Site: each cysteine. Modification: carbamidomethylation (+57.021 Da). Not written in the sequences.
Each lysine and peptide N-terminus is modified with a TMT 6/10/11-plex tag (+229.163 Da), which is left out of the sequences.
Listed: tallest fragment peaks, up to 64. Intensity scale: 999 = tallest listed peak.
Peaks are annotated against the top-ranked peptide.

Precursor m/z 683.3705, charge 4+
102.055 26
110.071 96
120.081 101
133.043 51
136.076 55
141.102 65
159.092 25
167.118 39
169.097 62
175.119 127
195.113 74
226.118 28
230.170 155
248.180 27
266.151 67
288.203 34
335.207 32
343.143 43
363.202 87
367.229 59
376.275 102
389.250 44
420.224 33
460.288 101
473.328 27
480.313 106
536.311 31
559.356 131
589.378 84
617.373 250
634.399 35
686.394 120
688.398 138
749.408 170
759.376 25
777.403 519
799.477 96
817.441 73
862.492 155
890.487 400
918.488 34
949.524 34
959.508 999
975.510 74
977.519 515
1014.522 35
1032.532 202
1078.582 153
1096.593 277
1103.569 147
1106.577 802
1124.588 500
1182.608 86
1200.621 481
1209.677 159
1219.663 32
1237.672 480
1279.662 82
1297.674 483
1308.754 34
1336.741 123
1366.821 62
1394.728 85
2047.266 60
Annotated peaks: 959.508 b6-18 | 1106.577 b7-18 | 777.403 b4 | 977.519 b6 | 1124.588 b7 | 1297.674 y13 | 1200.621 y12 | 1237.672 b8 | 890.487 b5 | 1096.593 a7 | 617.373 b3 | 1032.532 y10 | 749.408 a4 | 1209.677 a8 | 862.492 a5 | 230.170 cleaved tag | 1103.569 y11 | 688.398 y6 | 559.356 y5 | 175.119 y1 | 1336.741 b9 | 480.313 b2 | 460.288 y4 | 120.081 Imm-F | 110.071 Imm-H | 363.202 int. PPPA | 1394.728 y14 | 589.378 a3 | 1279.662 y13-18 | 975.510 y9 | 195.113 int. PP | 817.441 y7 | 266.151 int. PPA | 141.102 int. PA-28 | 169.097 int. PA | 367.229 b1 | 133.043 Imm-C(cam) | 389.250 y3 | 167.118 int. PP-28 | 1014.522 y10-18 | 949.524 a6 | 288.203 y2 | 918.488 y8 | 420.224 int. PPPAG | 1219.663 b8-18 | 226.118 int. PAG | 102.055 Imm-E
First choice: HLHCISFLVPPPAGGTEEVATIR - 99%
Monoisotopic mass: 2729.4526 Da | Precursor error: +0.1 ppm | Explained intensity: 90% | Backbone bonds with an ion: 22 of 22 | Species: Homo sapiens | Precursor neutral mass: 2729.453 Da | Order taken from the database: none

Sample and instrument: Sample: Homo sapiens. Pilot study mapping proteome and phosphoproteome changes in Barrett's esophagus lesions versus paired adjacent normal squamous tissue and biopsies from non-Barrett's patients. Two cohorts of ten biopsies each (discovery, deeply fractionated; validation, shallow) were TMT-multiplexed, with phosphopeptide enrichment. Recorded for this sample: material: esophageal biopsy; multiplexed: Barrett's esophagus, paired adjacent normal and non-Barrett's control biopsies. Protein digestion was performed with trypsin. The peptides were measured on Q Exactive HF-X. Multiply charged fragments may be listed at their singly charged m/z, since the data were charge-deconvoluted.